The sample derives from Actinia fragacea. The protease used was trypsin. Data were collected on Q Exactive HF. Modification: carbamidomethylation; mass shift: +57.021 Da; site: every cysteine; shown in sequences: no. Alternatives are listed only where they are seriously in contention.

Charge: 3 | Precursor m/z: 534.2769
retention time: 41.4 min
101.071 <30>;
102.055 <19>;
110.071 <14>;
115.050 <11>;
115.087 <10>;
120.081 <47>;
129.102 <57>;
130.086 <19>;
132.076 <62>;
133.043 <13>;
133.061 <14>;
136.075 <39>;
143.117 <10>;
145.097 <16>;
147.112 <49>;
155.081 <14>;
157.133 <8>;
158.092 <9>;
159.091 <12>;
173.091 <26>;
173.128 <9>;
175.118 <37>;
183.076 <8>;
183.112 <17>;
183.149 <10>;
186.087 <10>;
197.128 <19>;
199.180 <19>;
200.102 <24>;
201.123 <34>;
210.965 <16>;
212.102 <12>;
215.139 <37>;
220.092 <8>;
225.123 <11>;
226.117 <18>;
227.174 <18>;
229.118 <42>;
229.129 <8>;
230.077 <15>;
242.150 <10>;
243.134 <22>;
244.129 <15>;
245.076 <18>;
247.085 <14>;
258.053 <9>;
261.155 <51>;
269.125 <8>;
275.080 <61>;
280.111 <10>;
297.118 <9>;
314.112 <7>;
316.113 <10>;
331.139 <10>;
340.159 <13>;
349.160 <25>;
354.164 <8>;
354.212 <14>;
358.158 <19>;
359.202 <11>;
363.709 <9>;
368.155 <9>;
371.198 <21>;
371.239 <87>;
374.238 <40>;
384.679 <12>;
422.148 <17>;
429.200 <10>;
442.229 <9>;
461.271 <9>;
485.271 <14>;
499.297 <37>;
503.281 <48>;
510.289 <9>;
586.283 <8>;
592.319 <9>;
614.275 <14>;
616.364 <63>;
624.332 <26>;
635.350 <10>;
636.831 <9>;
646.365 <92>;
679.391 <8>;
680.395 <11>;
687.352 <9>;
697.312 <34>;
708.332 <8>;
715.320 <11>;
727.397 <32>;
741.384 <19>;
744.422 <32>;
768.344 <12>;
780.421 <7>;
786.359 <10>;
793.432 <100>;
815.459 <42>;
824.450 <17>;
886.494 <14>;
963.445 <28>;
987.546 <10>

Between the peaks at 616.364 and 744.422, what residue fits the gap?
The gap comes to 128.058. The residue that fits is glutamine (Q), residue mass 128.059.

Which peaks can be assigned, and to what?
147.112  y1
261.155  y2
374.238  y3
503.281  y4
616.364  y5
744.422  y6
815.459  y7
886.494  y8
987.546  y9
229.118  b2
358.158  b3
429.200  b4
614.275  b7
715.320  b8
786.359  b9
129.102  y1-18
130.086  y1-17
244.129  y2-17
485.271  y4-18
727.397  y6-17
363.709  y6-18^2
697.312  b8-18
768.344  b9-18
201.123  a2
586.283  a7
186.087  AGG internal
316.113  DEA internal
442.229  AQLE internal
101.071  imm. Q
102.055  imm. E

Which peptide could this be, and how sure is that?
#1 LDEAGGATAAQLELNK: 99%
Probable co-eluting peptide: NCFFQPVR [z=2] - y1 175.118, b2 275.080, y3 371.239, b3 422.148, y4 499.297, y5 646.365, y6 793.432